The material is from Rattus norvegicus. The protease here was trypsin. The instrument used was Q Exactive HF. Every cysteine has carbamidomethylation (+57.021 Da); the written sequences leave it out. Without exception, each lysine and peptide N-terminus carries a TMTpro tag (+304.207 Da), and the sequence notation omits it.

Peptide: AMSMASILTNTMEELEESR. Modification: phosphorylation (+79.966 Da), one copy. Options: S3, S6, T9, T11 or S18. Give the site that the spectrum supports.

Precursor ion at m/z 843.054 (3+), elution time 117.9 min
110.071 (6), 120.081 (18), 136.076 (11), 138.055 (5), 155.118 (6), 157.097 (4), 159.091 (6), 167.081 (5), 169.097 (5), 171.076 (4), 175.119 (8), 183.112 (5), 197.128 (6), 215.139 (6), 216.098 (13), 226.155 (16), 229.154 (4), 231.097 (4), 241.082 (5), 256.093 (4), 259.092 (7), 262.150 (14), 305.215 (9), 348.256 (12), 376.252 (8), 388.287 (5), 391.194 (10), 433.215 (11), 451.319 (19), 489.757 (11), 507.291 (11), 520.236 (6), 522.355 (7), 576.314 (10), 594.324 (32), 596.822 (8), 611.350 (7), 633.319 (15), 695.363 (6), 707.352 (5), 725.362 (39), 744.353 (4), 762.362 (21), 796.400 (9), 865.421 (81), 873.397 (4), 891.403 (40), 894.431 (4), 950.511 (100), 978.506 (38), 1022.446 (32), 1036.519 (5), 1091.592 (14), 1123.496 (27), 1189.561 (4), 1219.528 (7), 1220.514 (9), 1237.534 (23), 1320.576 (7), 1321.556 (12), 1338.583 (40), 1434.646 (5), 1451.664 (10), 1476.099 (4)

The residue carrying it is S6: AMSMAS(+79.97)ILTNTMEELEESR. b_3 at 594.324, b_4 at 725.362 and b_5 at 796.400 can be explained by S6 but not by S3. b_8 at 1189.561, y_11 at 1338.583 and y_12 at 1451.664 can be explained by S6 but not by T9. ion(s): y_9 at 1123.496, y_10 at 1237.534 and y_11 at 1338.583 | fits: S6 | does not fit: T11.

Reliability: high
Ion assignments: {"865.421": "b_6-H3PO4", "891.403": "y_7", "1338.583": "y_11", "725.362": "b_4", "978.506": "b_7-H3PO4", "1022.446": "y_8", "594.324": "b_3", "1123.496": "y_9", "1237.534": "y_10", "762.362": "y_6", "633.319": "y_5", "262.150": "y_2", "1091.592": "b_8-H3PO4", "216.098": "internal TN", "1321.556": "y_11-NH3", "348.256": "a_1", "507.291": "b_2", "576.314": "b_3-H2O", "1451.664": "y_12", "391.194": "y_3", "305.215": "cleaved tag", "796.400": "b_5", "1220.514": "y_10-NH3", "175.119": "y_1", "376.252": "b_1", "1320.576": "y_11-H2O", "259.092": "internal EE", "1219.528": "y_10-H2O", "215.139": "internal LT", "520.236": "y_4", "197.128": "internal LT-H2O", "241.082": "internal EE-H2O", "1434.646": "y_12-NH3", "707.352": "b_4-H2O", "744.353": "y_6-H2O", "873.397": "y_7-H2O", "231.097": "internal EE-CO", "1189.561": "b_8"}